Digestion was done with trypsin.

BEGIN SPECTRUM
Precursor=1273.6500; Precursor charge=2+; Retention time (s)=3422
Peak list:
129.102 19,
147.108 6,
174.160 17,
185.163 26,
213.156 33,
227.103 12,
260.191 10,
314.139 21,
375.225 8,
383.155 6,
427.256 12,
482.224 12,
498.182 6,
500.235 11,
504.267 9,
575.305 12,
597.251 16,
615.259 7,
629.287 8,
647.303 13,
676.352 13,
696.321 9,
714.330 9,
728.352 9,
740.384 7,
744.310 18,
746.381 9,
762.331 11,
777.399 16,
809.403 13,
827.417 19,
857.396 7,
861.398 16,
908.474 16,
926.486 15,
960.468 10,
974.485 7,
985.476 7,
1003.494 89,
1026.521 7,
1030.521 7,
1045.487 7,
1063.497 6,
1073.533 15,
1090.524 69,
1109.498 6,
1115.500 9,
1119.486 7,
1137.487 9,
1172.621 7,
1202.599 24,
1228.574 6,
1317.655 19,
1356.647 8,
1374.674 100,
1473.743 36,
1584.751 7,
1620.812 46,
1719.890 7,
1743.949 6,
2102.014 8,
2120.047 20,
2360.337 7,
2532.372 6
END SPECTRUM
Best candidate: IVVDPESSVFVGNLSPETTAEDLK (0.99)
Precursor error: +2.2 ppm
Bond coverage: 14 of 23
Ions assigned: 129.102 -> y1-H2O, 185.163 -> a2, 227.103 -> internal PE, 375.225 -> y3, 427.256 -> b4, 500.235 -> internal PESSV, 504.267 -> y4, 575.305 -> y5, 647.303 -> internal PESSVF, 676.352 -> y6, 740.384 -> b7, 777.399 -> y7, 809.403 -> b8-H2O, 827.417 -> b8, 908.474 -> b9-H2O, 926.486 -> b9, 985.476 -> y9-H2O, 1003.494 -> y9, 1090.524 -> y10, 1172.621 -> b11, 1317.655 -> y12, 1374.674 -> y13, 1473.743 -> y14, 1620.812 -> y15, 1719.890 -> y16, 2102.014 -> y20-H2O, 2120.047 -> y20